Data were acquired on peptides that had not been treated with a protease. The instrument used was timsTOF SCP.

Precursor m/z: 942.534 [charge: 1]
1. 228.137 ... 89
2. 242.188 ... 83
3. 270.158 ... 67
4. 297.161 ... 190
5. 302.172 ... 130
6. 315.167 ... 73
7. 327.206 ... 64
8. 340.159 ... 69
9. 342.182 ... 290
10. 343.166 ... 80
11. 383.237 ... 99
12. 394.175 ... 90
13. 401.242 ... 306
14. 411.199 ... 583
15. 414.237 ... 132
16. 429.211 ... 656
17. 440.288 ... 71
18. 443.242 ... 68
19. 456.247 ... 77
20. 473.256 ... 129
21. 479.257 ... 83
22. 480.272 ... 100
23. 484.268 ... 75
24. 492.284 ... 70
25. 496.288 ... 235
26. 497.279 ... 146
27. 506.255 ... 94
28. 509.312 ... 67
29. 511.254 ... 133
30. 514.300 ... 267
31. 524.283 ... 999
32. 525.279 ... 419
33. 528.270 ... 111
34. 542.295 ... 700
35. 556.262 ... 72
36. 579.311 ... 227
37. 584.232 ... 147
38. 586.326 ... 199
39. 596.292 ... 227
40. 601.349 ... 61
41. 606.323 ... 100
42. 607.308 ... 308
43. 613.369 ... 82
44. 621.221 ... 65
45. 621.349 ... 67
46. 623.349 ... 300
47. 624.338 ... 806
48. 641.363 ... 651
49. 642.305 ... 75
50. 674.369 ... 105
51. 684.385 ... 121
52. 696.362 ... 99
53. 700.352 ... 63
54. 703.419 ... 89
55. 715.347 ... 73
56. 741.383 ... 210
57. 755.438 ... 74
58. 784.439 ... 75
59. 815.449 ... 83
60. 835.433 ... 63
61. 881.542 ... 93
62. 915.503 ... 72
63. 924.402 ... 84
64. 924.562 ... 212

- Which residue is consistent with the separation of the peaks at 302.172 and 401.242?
  Spacing 99.070 -> valine (V), residue mass 99.068.

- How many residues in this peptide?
  Residue count: 9.

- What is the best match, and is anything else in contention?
  #1 NLNSIVPSV [very high, 99%]

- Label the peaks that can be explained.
  228.137 (b2); 297.161 (LNS-H2O internal); 302.172 (y3); 315.167 (LNS internal); 342.182 (b3); 401.242 (y4); 411.199 (b4-H2O); 414.237 (NSIV internal); 429.211 (b4); 514.300 (a5); 524.283 (b5-H2O); 525.279 (b5-H2O 13C); 542.295 (b5); 601.349 (y6); 613.369 (a6); 623.349 (b6-H2O); 624.338 (b6-NH3); 641.363 (b6)

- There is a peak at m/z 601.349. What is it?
  Identity of m/z 601.349: y6 - the last 6 residues (SIVPSV), charge 1+.

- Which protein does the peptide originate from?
  Iron-responsive element-binding protein 2 (IREB2, P48200), residues 437 to 445.

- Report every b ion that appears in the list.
  b2, b3, b4, b5 and b6.

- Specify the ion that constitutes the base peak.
  The identity of the m/z 524.283 peak is b5-H2O: the first 5 residues (NLNSI), charge 1+ after loss of water.